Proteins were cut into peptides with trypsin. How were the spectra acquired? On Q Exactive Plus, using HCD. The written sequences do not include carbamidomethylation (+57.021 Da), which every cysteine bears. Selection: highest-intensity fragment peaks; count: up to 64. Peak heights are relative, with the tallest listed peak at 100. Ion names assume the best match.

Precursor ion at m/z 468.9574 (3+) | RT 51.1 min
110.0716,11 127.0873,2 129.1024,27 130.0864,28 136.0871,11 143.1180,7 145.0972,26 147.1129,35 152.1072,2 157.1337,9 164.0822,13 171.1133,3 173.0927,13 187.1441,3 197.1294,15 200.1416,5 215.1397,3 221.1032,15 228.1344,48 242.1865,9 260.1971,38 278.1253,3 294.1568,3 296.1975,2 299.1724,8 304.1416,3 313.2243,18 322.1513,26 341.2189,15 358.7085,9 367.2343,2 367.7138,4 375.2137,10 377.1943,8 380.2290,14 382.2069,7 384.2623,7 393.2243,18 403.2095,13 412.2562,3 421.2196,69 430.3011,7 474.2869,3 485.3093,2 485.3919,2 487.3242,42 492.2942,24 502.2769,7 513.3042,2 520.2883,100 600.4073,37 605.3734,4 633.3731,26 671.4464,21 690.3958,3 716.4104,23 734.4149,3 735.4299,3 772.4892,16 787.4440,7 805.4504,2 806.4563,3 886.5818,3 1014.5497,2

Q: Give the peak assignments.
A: y_1 147.1129; y_2 260.1971; y_3 2+ 187.1441; y_4 430.3011; y_5 487.3242; y_6 600.4073; y_7 671.4464; y_8 772.4892; b_1 164.0822; b_2 221.1032; b_3 322.1513; b_4 421.2196; b_5 520.2883; b_6 633.3731; b_7 734.4149; b_7 2+ 367.7138; b_8 805.4504; y_1-H2O 129.1024; y_1-NH3 130.0864; y_2-H2O 242.1865; b_3-H2O 304.1416; b_4-H2O 403.2095; b_5-H2O 502.2769; b_7-H2O 716.4104; b_7-H2O 2+ 358.7085; b_8-H2O 787.4440; a_1 136.0871; a_3 294.1568; a_4 393.2243; a_5 492.2942; a_6 605.3734; internal LG-CO 143.1180; internal TA-CO 145.0972; internal LG 171.1133; internal TA 173.0927; internal LT-H2O 197.1294; internal LT 215.1397; internal LGG 228.1344; internal ALGG 299.1724; internal LGGI 341.2189; imm. H 110.0716

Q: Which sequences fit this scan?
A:
#1 (+26)-HGTVVLTALGGILK (confidence 85%)
#2 something unlisted (confidence 15%)

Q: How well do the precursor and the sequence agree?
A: Expected m/z 468.9573; deviation +0.2 ppm.

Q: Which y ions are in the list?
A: y1, y2, y3, y4, y5, y6, y7 and y8.